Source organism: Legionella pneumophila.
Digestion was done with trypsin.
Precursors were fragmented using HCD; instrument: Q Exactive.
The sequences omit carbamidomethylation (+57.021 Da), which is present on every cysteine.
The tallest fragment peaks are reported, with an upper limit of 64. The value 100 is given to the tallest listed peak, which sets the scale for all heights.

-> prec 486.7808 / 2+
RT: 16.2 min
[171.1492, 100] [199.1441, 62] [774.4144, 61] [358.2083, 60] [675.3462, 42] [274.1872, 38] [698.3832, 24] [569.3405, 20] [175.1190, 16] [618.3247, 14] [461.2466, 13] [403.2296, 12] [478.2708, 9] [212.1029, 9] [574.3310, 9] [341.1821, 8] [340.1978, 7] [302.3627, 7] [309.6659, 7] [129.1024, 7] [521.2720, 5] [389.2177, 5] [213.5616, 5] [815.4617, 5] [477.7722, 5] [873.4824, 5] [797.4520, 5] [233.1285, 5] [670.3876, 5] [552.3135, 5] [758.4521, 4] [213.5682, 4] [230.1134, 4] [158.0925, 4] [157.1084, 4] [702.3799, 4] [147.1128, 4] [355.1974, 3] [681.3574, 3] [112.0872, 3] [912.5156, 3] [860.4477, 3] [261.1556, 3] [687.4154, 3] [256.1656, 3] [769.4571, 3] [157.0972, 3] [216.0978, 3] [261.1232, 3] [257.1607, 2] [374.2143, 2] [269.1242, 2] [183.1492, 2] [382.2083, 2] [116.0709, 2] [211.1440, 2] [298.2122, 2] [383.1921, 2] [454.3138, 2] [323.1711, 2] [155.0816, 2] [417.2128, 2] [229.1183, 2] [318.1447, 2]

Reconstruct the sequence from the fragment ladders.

Neutral precursor mass: 971.547 Da, from m/z 486.7808 at charge 2+.

y ladder as read from the C-terminus, with water plus a proton (19.018) as the base:
y1 147.1128: +128.0950 = K
y2 261.1556: +114.0428 = N
y3 358.2083: +97.0527 = P
y4 521.2720: +163.0637 = Y
y5 618.3247: +97.0527 = P
y6 675.3462: +57.0215 = G
y7 774.4144: +99.0682 = V
y8 873.4824: +99.0680 = V
Whole peptide (MH+) minus the last y ion: 99.07 = V

Series: b; read from: N-terminus; start: a proton (1.007):
b2 199.1441: +198.1368 = maybe V + V
b3 298.2122: +99.0681 = V

VVVGPYPNK matches; calculated mass 971.544 Da.

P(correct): 99%
Assigned peaks: 171.1492 = a2, 199.1441 = b2, 774.4144 = y7, 358.2083 = y3, 675.3462 = y6, 618.3247 = y5, 478.2708 = parent-NH3^2, 212.1029 = PN internal, 341.1821 = y3-NH3, 340.1978 = y3-H2O, 309.6659 = y5^2, 129.1024 = y1-H2O, 521.2720 = y4, 477.7722 = parent-H2O^2, 873.4824 = y8, 233.1285 = PY-CO internal, 147.1128 = y1, 261.1556 = y2, 256.1656 = VVG internal, 157.0972 = VG internal, 261.1232 = PY internal, 298.2122 = b3, 155.0816 = GP internal, 417.2128 = VGPY internal, 318.1447 = GPY internal